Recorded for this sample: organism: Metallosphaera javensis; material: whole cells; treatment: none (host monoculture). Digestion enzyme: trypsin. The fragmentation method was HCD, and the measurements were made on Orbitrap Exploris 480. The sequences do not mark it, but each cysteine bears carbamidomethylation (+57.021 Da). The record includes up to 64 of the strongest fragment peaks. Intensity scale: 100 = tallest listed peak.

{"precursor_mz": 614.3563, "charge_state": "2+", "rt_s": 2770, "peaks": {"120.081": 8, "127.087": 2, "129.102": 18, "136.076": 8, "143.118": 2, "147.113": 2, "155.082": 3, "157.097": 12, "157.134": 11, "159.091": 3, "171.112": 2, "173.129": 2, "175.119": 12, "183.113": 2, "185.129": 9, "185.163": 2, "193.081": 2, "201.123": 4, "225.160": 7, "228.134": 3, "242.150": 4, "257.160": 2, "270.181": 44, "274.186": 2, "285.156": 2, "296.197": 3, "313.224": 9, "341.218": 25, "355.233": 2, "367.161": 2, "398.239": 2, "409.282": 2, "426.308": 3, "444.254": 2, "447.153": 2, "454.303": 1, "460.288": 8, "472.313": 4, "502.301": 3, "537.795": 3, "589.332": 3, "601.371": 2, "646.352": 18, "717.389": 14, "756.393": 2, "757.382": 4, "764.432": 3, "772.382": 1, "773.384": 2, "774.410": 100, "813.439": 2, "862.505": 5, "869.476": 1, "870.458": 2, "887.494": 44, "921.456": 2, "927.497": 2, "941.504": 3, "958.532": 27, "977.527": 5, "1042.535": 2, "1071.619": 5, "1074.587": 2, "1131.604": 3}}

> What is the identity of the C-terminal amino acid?
Arginine, symbol R.

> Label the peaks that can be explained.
{"129.10": "a2", "143.12": "internal IG-28", "157.10": "b2", "157.13": "internal LA-28", "171.11": "internal IG", "175.12": "y1", "185.13": "internal LA", "242.15": "internal AIG", "257.16": "y2-17", "270.18": "b3", "274.19": "y2", "313.22": "a4", "341.22": "b4", "355.23": "internal LAIG", "426.31": "a5", "444.25": "y9^2+", "454.30": "b5", "460.29": "y4", "589.33": "y5", "646.35": "y6", "717.39": "y7", "756.39": "y8-18", "757.38": "y8-17", "774.41": "y8", "869.48": "y9-18", "887.49": "y9", "941.50": "y10-17", "958.53": "y10", "1071.62": "y11"}

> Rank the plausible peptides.
GVLAIGAGESVVR (0.99)

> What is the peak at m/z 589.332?
mz=589.332; ion=y5; description=the last 5 residues (ESVVR), charge 1+